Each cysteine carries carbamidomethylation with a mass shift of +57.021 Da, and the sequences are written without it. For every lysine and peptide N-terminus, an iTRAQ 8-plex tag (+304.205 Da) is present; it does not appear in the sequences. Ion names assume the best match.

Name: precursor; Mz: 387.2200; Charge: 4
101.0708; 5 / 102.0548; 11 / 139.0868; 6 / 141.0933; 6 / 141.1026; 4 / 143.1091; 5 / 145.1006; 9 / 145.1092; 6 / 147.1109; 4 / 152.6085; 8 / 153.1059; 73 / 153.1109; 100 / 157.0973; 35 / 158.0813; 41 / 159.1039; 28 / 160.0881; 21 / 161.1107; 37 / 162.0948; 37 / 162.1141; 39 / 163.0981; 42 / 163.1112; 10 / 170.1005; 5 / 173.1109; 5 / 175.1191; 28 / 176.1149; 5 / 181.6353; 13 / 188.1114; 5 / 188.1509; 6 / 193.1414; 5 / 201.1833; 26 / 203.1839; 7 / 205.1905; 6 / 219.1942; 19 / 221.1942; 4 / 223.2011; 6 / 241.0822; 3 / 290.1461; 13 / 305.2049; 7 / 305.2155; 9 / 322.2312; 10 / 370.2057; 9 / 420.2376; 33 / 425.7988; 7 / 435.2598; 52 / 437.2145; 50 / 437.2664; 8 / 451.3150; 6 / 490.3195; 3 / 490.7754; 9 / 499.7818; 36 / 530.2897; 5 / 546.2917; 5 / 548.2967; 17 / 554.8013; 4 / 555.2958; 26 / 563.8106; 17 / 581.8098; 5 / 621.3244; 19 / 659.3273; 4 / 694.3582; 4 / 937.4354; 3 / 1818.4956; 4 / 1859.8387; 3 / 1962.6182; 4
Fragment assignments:
ion	m/z
Imm-Q	101.0708
Imm-E	102.0548
y1	175.1191
y2	290.1461
tag ion	305.2155
b1	420.2376
y4++	435.2598
y3	437.2145
y5-H2O++	490.7754
y5++	499.7818
b2-H2O	530.2897
b2	548.2967
y6-H2O++	554.8013
y6-NH3++	555.2958
y6++	563.8106
b3-H2O	659.3273
Candidates, best first:
1) DQEKFDR (99%)
Formula: C53[13C]14H108N18[15N]2O21
Calculated monoisotopic mass: 1544.8408 Da
Observed mass: 1544.851 Da
Order not fixed by the main ion series: none

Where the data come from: Material from Phaeodactylum tricornutum was analysed. Conditions of this sample: material: cells; fraction: fraction 2. Instrument | LTQ Orbitrap Velos.